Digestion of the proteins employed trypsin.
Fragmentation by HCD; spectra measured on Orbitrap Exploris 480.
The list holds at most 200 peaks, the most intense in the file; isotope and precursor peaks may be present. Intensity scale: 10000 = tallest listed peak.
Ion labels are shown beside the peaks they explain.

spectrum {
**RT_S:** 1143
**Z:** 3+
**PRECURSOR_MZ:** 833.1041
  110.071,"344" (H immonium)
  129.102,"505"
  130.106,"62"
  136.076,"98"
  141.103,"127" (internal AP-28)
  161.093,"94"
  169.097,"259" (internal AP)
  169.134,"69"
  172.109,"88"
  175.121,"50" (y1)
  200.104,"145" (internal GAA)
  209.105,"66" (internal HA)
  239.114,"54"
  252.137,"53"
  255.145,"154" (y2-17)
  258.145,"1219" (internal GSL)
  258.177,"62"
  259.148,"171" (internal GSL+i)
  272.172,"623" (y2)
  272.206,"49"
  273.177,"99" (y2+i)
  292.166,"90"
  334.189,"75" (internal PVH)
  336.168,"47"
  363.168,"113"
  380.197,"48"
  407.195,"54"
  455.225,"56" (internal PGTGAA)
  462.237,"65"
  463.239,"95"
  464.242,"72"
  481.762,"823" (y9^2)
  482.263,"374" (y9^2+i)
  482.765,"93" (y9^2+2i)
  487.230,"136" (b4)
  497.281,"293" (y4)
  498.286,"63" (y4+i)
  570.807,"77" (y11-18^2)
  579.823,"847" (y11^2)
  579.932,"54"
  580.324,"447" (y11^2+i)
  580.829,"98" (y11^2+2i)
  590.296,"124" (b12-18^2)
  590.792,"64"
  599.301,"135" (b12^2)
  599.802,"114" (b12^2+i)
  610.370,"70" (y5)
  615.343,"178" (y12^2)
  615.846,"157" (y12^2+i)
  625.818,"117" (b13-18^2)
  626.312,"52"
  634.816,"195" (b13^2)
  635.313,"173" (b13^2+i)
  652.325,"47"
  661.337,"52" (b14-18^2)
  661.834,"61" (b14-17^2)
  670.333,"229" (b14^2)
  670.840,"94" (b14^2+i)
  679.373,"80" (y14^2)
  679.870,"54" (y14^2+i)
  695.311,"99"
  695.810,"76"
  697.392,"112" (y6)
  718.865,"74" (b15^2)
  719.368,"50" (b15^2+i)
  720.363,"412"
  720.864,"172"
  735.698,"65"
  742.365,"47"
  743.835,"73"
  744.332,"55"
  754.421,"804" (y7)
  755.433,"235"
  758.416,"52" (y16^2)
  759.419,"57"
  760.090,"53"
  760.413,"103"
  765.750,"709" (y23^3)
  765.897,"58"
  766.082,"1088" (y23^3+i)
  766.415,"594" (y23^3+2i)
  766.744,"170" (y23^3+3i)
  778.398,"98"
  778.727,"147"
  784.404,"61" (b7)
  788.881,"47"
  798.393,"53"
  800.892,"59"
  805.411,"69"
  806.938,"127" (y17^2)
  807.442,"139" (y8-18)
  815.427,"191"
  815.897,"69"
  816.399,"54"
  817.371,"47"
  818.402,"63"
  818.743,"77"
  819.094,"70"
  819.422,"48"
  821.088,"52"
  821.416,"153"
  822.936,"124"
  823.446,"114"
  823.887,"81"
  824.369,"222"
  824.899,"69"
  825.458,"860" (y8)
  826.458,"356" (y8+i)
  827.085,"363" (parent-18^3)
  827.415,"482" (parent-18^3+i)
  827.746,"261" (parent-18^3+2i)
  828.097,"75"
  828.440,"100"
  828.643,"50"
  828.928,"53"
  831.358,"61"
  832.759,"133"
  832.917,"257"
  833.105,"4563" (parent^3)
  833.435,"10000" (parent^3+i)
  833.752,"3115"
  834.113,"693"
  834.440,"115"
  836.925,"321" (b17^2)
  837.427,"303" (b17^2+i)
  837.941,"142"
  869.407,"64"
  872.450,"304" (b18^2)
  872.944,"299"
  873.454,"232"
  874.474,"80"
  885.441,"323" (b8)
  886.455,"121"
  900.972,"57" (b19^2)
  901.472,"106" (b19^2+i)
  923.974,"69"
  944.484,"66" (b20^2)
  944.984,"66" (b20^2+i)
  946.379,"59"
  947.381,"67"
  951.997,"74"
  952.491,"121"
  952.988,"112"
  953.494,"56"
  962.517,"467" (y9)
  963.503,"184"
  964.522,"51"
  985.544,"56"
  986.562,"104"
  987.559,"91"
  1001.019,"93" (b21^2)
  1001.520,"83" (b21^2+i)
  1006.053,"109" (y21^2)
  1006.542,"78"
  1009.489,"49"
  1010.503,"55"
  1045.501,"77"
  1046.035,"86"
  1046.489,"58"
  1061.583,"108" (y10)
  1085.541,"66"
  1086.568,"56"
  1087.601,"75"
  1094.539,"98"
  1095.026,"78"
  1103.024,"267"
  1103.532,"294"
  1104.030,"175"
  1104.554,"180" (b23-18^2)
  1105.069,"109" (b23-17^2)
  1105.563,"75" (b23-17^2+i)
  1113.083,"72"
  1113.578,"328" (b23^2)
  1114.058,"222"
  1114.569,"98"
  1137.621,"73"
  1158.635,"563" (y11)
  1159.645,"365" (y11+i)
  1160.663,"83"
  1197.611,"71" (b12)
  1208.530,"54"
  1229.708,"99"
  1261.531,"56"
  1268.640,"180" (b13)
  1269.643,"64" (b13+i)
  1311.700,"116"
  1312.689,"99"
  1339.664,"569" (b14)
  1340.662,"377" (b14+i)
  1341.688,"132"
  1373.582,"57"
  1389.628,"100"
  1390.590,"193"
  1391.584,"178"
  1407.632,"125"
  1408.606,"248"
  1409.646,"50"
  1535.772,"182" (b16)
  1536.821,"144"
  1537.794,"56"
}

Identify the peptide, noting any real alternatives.
SDQRPLSTPGTGAAPVHAGSLPQPR (prob. 0.99)